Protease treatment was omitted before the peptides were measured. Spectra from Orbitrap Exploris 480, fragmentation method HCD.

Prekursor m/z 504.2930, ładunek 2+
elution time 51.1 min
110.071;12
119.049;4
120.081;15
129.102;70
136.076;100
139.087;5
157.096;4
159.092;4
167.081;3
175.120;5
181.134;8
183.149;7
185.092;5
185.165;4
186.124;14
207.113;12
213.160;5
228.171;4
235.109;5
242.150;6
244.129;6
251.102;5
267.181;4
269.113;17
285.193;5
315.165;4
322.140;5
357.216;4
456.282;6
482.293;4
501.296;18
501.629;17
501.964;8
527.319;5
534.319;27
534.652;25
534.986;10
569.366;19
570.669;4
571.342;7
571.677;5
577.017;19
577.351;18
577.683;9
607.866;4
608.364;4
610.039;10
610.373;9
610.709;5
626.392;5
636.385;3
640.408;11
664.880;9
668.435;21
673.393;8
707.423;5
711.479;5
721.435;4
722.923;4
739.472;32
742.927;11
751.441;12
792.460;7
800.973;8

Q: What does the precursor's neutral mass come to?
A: Neutral mass = 2 × (m/z − 1.00728) = 1006.571 Da.

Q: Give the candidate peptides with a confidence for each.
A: KDIVLVAYS [0.99]

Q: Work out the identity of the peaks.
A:
136.076: immonium Y
244.129: b2
251.102: y2-18
269.113: y2
322.140: y3-18
357.216: b3
456.282: b4
569.366: b5
668.435: b6
711.479: a7
739.472: b7

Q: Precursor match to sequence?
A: Against the calculated m/z of 504.2922, the error is +1.5 ppm.

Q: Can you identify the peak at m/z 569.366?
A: It is b5 at m/z 569.366: the first 5 residues (KDIVL), charge 1+.

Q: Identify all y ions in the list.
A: y2.

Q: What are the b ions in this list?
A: b2, b3, b4, b5, b6 and b7.